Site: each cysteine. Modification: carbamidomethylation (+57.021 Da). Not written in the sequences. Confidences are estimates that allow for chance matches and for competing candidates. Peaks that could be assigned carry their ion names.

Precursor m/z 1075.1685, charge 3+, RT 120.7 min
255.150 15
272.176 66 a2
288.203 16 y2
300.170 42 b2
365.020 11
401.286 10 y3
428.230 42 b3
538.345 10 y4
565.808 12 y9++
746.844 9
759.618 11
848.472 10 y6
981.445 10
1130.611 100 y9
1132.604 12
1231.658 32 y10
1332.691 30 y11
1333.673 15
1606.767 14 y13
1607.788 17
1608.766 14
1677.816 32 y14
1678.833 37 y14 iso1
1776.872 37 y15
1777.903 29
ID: WLQMCAEDNWIVANCTTPANYFHILR
Assignment confidence: 90%
Modifications: only the fixed ones; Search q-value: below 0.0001; Neutral mass: 3222.484 Da; Order not shown by the fragments: W1-L2, M4-I11, N14-C15, P18-N20, Y21-F22, L25-R26

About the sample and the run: Sample organism: Paracoccus denitrificans PD1222. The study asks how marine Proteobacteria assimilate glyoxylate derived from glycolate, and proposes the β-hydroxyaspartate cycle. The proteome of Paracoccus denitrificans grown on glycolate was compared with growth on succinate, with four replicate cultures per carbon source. Experimental condition: strain: PD1222; material: cells; time: mid-exponential phase; extract: SDS lysate, tryptic peptides (SP3). The protein sample was treated with trypsin for digestion. The instrument was Q Exactive.